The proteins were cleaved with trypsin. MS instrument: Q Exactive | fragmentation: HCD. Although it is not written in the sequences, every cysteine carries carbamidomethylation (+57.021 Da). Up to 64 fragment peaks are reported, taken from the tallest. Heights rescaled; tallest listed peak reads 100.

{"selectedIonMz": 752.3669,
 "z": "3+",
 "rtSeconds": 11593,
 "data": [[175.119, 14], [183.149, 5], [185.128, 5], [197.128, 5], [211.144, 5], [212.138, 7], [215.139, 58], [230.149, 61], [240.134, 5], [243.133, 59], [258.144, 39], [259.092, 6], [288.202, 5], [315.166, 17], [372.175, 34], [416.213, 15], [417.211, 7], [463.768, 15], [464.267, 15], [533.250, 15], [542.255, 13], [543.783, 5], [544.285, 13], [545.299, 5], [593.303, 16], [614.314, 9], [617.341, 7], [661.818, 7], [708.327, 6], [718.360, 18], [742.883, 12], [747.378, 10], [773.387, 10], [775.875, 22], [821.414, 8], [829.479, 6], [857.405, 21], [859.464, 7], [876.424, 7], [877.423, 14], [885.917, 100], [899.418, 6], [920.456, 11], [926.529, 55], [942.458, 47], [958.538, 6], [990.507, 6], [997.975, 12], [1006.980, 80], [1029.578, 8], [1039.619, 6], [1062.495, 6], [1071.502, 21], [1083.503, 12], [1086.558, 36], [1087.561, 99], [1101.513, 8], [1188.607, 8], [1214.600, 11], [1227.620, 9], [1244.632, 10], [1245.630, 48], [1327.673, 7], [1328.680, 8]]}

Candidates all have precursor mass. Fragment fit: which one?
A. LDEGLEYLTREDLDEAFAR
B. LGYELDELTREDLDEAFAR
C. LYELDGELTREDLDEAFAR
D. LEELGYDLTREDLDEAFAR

It's D: LEELGYDLTREDLDEAFAR.

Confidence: 0.99
Marked peaks: 885.917 = y15++, 1006.980 = y17++, 243.133 = b2+, 215.139 = a2+, 942.458 = y16++, 372.175 = b3+, 775.875 = y13++, 1071.502 = y18++, 857.405 = y14++, 718.360 = y12++, 593.303 = y5+, 533.250 = y9++, 175.119 = y1+, 997.975 = y17-H2O++, 821.414 = y7+, 661.818 = y11++, 1062.495 = y18-H2O++, 259.092 = internal-EE, 708.327 = y6+